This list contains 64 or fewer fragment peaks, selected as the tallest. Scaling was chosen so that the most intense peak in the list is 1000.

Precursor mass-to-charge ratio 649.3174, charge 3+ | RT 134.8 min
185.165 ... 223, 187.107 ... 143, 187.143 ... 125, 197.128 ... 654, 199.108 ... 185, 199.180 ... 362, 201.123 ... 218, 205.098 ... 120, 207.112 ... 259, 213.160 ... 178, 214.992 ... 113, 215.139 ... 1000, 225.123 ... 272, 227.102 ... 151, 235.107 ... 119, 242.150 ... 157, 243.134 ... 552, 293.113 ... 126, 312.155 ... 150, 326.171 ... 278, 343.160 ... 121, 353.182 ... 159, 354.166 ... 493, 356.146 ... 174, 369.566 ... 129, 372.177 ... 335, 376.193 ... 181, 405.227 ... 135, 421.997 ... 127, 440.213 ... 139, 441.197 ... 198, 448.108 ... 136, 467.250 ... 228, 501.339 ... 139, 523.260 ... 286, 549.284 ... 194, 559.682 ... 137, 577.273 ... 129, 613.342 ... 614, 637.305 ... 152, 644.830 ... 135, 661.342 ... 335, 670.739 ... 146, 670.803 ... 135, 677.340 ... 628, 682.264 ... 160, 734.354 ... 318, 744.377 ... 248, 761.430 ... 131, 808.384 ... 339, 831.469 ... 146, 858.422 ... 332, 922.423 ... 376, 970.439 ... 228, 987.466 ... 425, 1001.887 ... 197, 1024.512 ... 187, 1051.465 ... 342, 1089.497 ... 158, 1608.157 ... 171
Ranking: {"EIELVDPVENMGAQM[Oxidation]VR": 0.85, "other": 0.15}
Modifications: oxidation on M15
Elemental formula: C81H136N22O29S2
Calculated mass: 1944.9285 Da
Precursor error: +1.0 ppm
Share of listed intensity explained: 51%
Backbone bonds with an ion: 7 of 16
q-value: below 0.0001
From protein: Chaperonin GroEL (groEL, Q8KF02)
Protein positions: 59-75
Neutral mass: 1944.930 Da
Assigned peaks:
m/z 215.139: a2+
m/z 225.123: b2-H2O+
m/z 243.134: b2+
m/z 312.155: int. VDP
m/z 326.171: int. PVE
m/z 343.160: int. VEN
m/z 354.166: b3-H2O+
m/z 372.177: b3+
m/z 440.213: int. PVEN
m/z 441.197: int. DPVE
m/z 467.250: b4-H2O+
m/z 549.284: y4+
m/z 613.342: y6-CH4SO+
m/z 677.340: y6+
m/z 744.377: y7-CH4SO+
m/z 808.384: y7+
m/z 858.422: y8-CH4SO+
m/z 922.423: y8+
m/z 987.466: y9-CH4SO+
m/z 1024.512: b9+
m/z 1051.465: y9+

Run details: Taxonomy: Chlorobaculum tepidum TLS. Recorded for this sample: material: whole cell lysate; time: 20 hours post incubation. Digest: trypsin. MS/MS fragmentation: HCD.